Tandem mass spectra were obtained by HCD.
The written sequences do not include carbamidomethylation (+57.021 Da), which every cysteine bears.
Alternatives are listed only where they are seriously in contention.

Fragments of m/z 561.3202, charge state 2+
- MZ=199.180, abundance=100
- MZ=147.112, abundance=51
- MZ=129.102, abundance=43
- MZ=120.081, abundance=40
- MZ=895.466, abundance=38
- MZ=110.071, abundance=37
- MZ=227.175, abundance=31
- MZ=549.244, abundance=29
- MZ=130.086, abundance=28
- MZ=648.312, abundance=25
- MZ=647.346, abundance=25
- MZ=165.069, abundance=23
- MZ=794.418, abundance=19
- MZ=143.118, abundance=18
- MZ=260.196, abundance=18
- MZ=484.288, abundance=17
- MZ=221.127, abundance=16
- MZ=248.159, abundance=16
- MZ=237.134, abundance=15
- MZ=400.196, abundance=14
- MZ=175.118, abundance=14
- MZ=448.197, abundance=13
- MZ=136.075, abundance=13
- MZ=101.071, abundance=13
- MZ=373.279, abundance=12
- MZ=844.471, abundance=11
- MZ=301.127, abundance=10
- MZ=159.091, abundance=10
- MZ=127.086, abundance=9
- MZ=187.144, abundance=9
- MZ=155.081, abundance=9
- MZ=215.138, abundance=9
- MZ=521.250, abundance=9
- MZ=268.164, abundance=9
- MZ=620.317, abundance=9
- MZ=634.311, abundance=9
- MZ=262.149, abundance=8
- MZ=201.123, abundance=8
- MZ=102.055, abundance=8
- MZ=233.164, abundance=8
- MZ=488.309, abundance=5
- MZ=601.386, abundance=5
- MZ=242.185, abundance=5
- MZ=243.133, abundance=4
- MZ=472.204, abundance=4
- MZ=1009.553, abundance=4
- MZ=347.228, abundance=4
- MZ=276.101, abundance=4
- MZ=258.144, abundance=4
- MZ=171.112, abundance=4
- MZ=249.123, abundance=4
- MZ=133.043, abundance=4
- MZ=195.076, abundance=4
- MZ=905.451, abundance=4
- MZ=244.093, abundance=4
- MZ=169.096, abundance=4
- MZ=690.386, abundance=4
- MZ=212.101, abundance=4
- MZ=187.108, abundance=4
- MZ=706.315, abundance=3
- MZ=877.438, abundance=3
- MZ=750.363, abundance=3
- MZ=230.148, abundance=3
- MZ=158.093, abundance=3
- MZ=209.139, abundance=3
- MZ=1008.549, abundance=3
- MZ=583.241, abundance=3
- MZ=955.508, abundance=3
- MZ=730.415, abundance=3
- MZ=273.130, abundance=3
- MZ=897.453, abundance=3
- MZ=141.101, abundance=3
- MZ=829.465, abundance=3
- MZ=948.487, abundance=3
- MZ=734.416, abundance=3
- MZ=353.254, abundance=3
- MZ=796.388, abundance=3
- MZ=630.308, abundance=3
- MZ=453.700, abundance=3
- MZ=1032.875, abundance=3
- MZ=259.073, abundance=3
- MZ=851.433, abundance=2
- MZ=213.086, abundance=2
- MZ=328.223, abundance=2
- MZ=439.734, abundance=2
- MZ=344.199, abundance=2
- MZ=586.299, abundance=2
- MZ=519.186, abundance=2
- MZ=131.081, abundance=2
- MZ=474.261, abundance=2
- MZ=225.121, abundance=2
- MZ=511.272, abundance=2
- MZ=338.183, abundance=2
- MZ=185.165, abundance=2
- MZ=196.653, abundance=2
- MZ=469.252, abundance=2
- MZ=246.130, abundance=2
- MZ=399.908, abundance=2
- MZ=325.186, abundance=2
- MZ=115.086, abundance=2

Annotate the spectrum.
147.11 [y1 +K] | 248.16 [y2 +T] | 347.23 [y3 +V] | 484.29 [y4 +H] | 647.35 [y5 +Y] | 794.42 [y6 +F] | 895.47 [y7 +T] | 1008.55 [y8 +L] | 227.18 [b2 +LL] | 328.22 [b3 +T] | 129.10 [y1-18] | 130.09 [y1-17] | 230.15 [y2-18] | 199.18 [a2] | 187.14 [LT-28 internal] | 201.12 [VT internal] | 209.14 [HV-28 internal] | 215.14 [LT internal] | 221.13 [TF-28 internal] | 237.13 [HV internal] | 249.12 [TF internal] | 301.13 [YH internal] | 338.18 [HVT internal] | 400.20 [YHV internal] | 448.20 [FYH internal] | 549.24 [TFYH internal] | 110.07 [immonium H] | 120.08 [immonium F] | 136.08 [immonium Y]

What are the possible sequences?
LLTFYHVTK, probability 99%

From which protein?
Importin-11 (IPO11, Q9UI26), residues 148 to 156.

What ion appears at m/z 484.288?
m/z 484.288 = y4; the last 4 residues (HVTK), charge 1+.

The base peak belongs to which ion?
The peak at m/z 199.180 is the ion a2, which here means the first 2 residues (LL), charge 1+, minus CO.

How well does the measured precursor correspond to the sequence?
Using the theoretical m/z of 561.3213, one obtains an error of -2.0 ppm.